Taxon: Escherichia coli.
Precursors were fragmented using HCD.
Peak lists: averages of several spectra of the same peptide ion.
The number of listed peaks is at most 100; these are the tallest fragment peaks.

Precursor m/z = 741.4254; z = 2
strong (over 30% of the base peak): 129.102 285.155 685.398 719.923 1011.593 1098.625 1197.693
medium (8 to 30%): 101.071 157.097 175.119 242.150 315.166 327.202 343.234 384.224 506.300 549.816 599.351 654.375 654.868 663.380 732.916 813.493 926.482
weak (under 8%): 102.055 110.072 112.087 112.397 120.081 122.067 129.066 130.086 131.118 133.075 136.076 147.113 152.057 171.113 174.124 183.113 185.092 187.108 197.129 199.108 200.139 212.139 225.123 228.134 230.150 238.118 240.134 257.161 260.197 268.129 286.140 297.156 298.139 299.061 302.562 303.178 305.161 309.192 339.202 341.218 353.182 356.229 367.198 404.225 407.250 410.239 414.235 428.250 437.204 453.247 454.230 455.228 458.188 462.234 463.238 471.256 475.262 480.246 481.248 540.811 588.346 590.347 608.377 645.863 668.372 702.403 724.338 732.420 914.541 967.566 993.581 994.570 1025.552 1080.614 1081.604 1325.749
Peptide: (+43.01)-IQVSPTKPLATQR, probability 99%
Modified residues: carbamylation on the N-terminus; Monoisotopic mass: 1480.8362 Da; Source protein: NADP-dependent malic enzyme (maeB, P76558); Residues: 21-33; Taxon: Escherichia coli; Stretches of unproven order: none
Ion assignments: [(101.071, "imm. Q"), (112.087, "imm. R-NH3"), (129.102, "a1"), (157.097, "b1"), (171.113, "internal PT-CO"), (175.119, "y1"), (185.092, "internal SP"), (187.108, "internal VS"), (199.108, "internal PT"), (200.139, "internal QV-CO"), (212.139, "internal TK-H2O"), (228.134, "internal QV"), (230.150, "internal TK"), (257.161, "a2"), (268.129, "b2-NH3"), (285.155, "b2"), (286.140, "internal SPT"), (297.156, "internal QVS-H2O"), (303.178, "y2"), (309.192, "internal PTK-H2O"), (315.166, "internal QVS"), (327.202, "internal PTK"), (356.229, "a3"), (367.198, "b3-NH3"), (384.224, "b3"), (404.225, "y3"), (407.250, "y7^2"), (414.235, "internal SPTK"), (453.247, "b4-H2O"), (454.230, "b4-NH3"), (471.256, "b4"), (475.262, "y4"), (506.300, "y9^2"), (540.811, "y10-H2O^2"), (549.816, "y10^2"), (588.346, "y5"), (599.351, "y11^2"), (608.377, "internal PTKPLA"), (654.375, "b12^2"), (654.868, "y12-NH3^2"), (663.380, "y12^2"), (668.372, "y6-NH3"), (685.398, "y6"), (732.420, "prec-H2O^2"), (732.916, "prec-NH3^2"), (813.493, "y7"), (914.541, "y8"), (993.581, "y9-H2O"), (994.570, "y9-NH3"), (1011.593, "y9"), (1080.614, "y10-H2O"), (1081.604, "y10-NH3"), (1098.625, "y10"), (1197.693, "y11"), (1325.749, "y12")]